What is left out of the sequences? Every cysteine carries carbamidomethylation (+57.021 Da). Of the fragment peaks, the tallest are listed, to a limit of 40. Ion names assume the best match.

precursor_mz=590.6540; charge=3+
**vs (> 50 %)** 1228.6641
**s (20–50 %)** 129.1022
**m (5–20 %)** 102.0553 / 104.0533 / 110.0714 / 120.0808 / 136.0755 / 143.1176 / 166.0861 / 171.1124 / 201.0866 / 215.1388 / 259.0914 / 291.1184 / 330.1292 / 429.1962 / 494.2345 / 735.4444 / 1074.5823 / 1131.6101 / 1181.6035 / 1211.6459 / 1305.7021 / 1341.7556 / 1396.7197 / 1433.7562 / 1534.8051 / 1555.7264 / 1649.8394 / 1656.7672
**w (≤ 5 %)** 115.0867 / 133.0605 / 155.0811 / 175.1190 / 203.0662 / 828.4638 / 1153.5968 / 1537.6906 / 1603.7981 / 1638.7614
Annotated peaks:
735.4444	y6
1074.5823	y9
1131.6101	y10
1228.6641	y11
1341.7556	y12
171.1124	b2
429.1962	b4
129.1022	y1-18
1211.6459	y11-17
143.1176	a2
155.0811	int(PG)
201.0866	int(AE)
259.0914	int(EE)
330.1292	int(AEE)
494.2345	int(PGPNQ)
102.0553	immonium E
136.0755	immonium Y
Ranking:
1. VAEEIPGPNQPLYSKK, 0.90
Formula: C80H128N20O25; Mass error: +2.4 ppm; Matched intensity: 61%; Bonds covered: 6 of 15; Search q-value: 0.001; Protein match: Gastrokine-1 (Gkn1, Q9CR36); Precursor neutral mass: 1768.940 Da

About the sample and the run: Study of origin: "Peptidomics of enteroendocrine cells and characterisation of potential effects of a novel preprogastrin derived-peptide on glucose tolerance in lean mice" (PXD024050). The sample was sourced from Mus musculus. The analysis was done without digesting the sample with a protease. Acquisition was done on Q Exactive.